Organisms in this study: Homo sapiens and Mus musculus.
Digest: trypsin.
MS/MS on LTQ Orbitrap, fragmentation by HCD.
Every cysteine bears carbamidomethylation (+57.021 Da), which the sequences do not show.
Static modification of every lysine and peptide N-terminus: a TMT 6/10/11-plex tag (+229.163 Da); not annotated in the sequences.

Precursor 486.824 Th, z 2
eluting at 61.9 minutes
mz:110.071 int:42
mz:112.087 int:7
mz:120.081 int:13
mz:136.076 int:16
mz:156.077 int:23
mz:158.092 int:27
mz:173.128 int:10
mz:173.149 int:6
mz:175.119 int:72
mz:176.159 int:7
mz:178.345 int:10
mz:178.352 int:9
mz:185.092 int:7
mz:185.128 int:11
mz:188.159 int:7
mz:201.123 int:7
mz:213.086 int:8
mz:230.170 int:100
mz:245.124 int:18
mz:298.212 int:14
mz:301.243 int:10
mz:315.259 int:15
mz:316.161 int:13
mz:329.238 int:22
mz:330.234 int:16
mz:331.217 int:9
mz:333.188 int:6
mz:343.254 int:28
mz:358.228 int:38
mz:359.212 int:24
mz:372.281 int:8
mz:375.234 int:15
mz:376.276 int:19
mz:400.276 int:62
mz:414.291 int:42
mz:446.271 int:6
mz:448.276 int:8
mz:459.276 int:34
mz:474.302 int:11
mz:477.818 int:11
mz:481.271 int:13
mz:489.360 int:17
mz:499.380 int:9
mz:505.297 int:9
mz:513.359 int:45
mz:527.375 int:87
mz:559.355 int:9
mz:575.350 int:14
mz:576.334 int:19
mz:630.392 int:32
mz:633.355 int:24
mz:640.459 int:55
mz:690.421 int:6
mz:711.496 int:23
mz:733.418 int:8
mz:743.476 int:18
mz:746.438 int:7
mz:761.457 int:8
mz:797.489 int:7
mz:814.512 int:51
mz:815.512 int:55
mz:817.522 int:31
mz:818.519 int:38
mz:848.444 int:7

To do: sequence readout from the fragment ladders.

The precursor ion (m/z 486.824, charge 2+) has a neutral mass of 971.633 Da.

y series, read from the C-terminus, beginning at water plus a proton (19.018):
y1 175.119: +156.101 = R
y3 333.188: +158.069 = a gap that could be A + S, or G + T
y4 446.271: +113.083 = L/I
y5 559.355: +113.084 = L/I
y6 630.392: +71.037 = A
Last y -> MH+ (whole peptide): 342.25 = L/I with the terminal +229.16

In the b series, reading runs from the N-terminus and begins at a proton (1.007):
b1 343.254: +342.247 = L/I with the terminal +229.16
b2 414.291: +71.037 = A
b3 527.375: +113.084 = L/I
b4 640.459: +113.084 = L/I
b5 711.496: +71.037 = A
Going from the last b ion to the whole peptide (MH+ minus water): 243.13 = a gap that could be R + S

Across the two ladders, b 711.496 to the complement of y 175.119: 87.03 = S

Calculated mass 971.633 Da; matched peptide LALLASR. Telling L from I takes more than these masses.

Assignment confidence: 99%
Marked peaks:
* 112.087 = immonium R-NH3
* 158.092 = y1-NH3
* 175.119 = y1
* 230.170 = tag ion
* 245.124 = y2-NH3
* 298.212 = int. ALL
* 315.259 = a1
* 316.161 = y3-NH3
* 333.188 = y3
* 343.254 = b1
* 414.291 = b2
* 446.271 = y4
* 477.818 = precursor-H2O++
* 499.380 = a3
* 527.375 = b3
* 559.355 = y5
* 630.392 = y6
* 640.459 = b4
* 711.496 = b5